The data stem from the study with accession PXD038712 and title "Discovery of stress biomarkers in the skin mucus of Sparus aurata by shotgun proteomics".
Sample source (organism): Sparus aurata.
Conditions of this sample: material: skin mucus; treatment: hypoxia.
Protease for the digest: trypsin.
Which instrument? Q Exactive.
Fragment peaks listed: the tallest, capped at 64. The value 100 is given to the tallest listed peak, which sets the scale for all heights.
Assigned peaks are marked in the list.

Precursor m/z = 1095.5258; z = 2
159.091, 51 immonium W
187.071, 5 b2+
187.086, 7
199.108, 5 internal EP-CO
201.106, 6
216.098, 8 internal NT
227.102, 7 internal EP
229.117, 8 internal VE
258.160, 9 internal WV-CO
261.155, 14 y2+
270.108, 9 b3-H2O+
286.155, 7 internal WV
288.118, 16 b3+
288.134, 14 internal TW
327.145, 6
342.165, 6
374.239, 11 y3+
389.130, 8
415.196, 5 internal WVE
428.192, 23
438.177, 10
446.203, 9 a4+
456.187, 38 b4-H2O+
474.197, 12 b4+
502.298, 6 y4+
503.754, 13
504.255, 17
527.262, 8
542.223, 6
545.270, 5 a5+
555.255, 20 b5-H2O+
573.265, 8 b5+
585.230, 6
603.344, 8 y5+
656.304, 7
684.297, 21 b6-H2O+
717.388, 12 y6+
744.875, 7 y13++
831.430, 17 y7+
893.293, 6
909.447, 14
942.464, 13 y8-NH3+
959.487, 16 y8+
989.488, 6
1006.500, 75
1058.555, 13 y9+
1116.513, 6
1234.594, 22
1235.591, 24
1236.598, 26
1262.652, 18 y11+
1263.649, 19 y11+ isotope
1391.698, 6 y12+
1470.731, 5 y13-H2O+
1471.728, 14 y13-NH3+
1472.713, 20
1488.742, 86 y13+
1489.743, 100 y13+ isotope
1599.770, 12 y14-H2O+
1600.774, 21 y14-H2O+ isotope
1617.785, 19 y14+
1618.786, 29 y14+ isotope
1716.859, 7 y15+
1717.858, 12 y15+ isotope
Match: EGTWVEPEGFVQNNTQLNK [0.99]
Elemental formula: C96H144N26O33
Monoisotopic mass: 2189.0389 Da
Error: -0.9 ppm
Matched intensity: 69%
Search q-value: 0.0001
Protein match: IQ motif containing GTPase activating protein 1 (IQGAP1, A0A671W2W0)
Position in protein: 797-815